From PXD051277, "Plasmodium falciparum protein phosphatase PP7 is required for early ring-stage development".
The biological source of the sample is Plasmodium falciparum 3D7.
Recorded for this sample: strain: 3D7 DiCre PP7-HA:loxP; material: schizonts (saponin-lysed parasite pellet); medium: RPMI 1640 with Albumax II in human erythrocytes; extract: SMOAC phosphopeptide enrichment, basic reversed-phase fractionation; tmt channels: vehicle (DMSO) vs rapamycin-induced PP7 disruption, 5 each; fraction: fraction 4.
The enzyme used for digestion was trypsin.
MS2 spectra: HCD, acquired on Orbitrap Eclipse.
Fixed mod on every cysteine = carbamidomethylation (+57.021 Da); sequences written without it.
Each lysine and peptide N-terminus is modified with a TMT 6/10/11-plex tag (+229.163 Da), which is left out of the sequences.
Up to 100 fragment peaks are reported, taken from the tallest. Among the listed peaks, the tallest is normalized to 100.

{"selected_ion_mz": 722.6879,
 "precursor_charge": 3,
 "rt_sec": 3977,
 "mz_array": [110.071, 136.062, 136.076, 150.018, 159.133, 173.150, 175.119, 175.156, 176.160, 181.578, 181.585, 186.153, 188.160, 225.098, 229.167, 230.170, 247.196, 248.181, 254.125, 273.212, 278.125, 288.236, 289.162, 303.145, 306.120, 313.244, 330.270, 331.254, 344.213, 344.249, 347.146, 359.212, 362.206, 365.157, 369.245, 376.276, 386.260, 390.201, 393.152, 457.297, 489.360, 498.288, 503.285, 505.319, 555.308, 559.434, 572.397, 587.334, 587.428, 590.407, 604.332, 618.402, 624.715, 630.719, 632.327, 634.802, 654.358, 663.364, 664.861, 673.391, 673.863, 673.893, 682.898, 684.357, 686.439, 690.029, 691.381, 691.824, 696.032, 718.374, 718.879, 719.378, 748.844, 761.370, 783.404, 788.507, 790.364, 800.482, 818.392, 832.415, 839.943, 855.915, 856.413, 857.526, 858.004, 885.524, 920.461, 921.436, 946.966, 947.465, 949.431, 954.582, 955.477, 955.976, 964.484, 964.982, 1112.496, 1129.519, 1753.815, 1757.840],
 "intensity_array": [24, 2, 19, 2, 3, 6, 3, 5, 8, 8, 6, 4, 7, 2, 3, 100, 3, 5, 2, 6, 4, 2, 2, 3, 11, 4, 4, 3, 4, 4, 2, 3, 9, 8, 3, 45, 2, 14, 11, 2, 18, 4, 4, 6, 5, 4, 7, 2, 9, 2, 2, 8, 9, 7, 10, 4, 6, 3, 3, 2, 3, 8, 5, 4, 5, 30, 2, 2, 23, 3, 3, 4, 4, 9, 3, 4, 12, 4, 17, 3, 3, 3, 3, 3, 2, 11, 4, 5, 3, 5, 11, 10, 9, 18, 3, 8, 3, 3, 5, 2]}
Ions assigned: 376.28 y1 +K, 489.36 y2 +I, 390.20 b1 +C, 503.29 b2 +L, 632.33 b3 +E, 761.37 b4 +E, 818.39 b5 +G, 949.43 b6 +M, 1112.50 b7 +Y, 634.80 b8^2+ +R, 691.82 b9^2+ +N, 748.84 b10^2+ +N, 572.40 y3-98, 686.44 y4-98, 800.48 y5-98, 654.36 y9-98^2+, 718.88 y10-98^2+, 783.40 y11-98^2+, 839.94 y12-98^2+, 790.36 b11-98^2+, 362.21 a1, 604.33 a3, 921.44 a6, 690.03 p-98^3+, 136.08 Y immonium, 230.17 tag ion, 719.38 y10-98^2+ 13C
Candidate: CLEEGMYRNNT[Phospho]IK - 99%
Calculated mass: 2165.0416 Da; Explained intensity: 48%; Bond coverage: 12 of 12; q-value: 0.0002; Source protein: Major facilitator superfamily-related transporter, putative (PF3D7_0614300, C6KSY4); Observed mass: 2165.042 Da; Order not shown by the fragments: none